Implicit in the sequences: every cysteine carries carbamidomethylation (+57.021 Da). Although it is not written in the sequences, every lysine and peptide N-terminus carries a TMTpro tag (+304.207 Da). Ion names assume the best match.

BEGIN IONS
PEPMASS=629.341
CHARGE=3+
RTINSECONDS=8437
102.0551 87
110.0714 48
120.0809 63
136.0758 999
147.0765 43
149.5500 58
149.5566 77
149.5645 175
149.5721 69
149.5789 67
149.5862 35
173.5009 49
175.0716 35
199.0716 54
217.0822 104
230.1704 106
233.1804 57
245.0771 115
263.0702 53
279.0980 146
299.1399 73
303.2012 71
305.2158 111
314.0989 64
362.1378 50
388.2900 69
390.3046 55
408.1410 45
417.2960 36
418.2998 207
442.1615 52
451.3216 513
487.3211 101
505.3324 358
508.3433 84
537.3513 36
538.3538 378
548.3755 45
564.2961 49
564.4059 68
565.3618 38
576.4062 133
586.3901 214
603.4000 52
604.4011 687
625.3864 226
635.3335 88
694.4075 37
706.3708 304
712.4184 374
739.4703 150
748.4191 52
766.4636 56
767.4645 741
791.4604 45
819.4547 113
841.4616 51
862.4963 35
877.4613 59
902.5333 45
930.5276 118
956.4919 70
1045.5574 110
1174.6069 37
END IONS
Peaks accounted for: 451.32 (y1), 538.35 (y2), 625.39 (y3), 712.42 (y4), 841.46 (y5), 956.49 (y6), 418.30 (b1), 505.33 (b2), 604.40 (b3), 767.46 (b4), 930.53 (b5), 1045.56 (b6), 1174.61 (b7), 694.41 (y4-H2O), 487.32 (b2-H2O), 586.39 (b3-H2O), 390.30 (a1), 576.41 (a3), 739.47 (a4), 902.53 (a5), 147.08 (int. SS-CO), 175.07 (int. SS), 199.07 (int. ES-H2O), 217.08 (int. ES), 245.08 (int. N[+0.9840]E), 279.10 (int. YN[+0.9840]), 408.14 (int. YN[+0.9840]E), 442.16 (int. YYN[+0.9840]), 102.06 (imm E), 136.08 (imm Y), 305.22 (intact tag)
ID: ISVYYN[+0.9840]ESSSK - almost certain
Mods: deamidation on N6; Molecular formula: C72[13C]14H134N14[15N]4O28; Theoretical neutral mass: 1884.9966 Da; Share of listed intensity explained: 73%; Bonds covered: 10 of 10; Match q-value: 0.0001; Species: Mus musculus; Observed mass: 1885.001 Da; Residues the ladder does not order: none

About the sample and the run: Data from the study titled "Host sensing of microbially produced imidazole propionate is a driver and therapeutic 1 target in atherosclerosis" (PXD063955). The sample was prepared from Mus musculus. Cells lysed in 2% SDS/TCEP buffer with protease and phosphatase inhibitors, boiled, clarified; protein digested and analysed by LC-MS/MS on an Orbitrap Fusion, likely isobaric-labelled multiplexes with peptide fractions. Proteins were digested with trypsin. Data were collected with HCD fragmentation on Orbitrap Fusion.